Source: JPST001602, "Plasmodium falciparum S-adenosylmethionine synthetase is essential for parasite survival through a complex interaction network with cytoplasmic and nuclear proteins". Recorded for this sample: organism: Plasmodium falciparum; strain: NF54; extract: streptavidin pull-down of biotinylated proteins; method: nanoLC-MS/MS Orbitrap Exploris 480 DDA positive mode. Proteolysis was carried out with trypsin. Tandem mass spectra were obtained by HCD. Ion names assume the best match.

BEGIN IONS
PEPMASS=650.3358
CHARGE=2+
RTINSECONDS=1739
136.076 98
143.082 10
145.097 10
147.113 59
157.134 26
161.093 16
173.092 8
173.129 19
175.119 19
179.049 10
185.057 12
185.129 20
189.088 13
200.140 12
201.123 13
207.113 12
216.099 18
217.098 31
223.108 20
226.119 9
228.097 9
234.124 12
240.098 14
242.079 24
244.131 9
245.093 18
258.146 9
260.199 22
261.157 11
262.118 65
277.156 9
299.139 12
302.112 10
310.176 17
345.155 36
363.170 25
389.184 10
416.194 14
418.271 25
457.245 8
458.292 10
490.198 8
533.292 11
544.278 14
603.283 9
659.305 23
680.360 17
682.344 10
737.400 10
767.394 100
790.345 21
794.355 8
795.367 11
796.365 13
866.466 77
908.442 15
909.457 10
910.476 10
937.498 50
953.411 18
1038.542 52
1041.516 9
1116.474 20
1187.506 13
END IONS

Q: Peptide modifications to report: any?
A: Modifications to report: none.

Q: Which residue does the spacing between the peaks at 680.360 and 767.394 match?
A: Here the gap is 87.034, a match for serine (S) with its residue mass of 87.032.

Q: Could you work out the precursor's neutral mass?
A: Mass (neutral) 1298.657 Da, computed as (m/z − 1.00728) × 2.

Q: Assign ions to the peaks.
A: y1 +K 147.113 | y2 +I 260.199 | y4 +GT 418.271 | y5 +D 533.292 | y6 +F 680.360 | y7 +S 767.394 | y8 +V 866.466 | y9 +A 937.498 | y10 +T 1038.542 | b2 +FN 262.118 | b3 +T 363.170 | b2-17 245.093 | b3-18 345.155 | b4-18 416.194 | b6-17 603.283 | a2 234.124 | int. TA-28 145.097 | int. TA 173.092 | int. NT 216.099 | int. AVS 258.146

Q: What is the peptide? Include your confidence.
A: FNTAVSFDGTIK
Confidence: near certain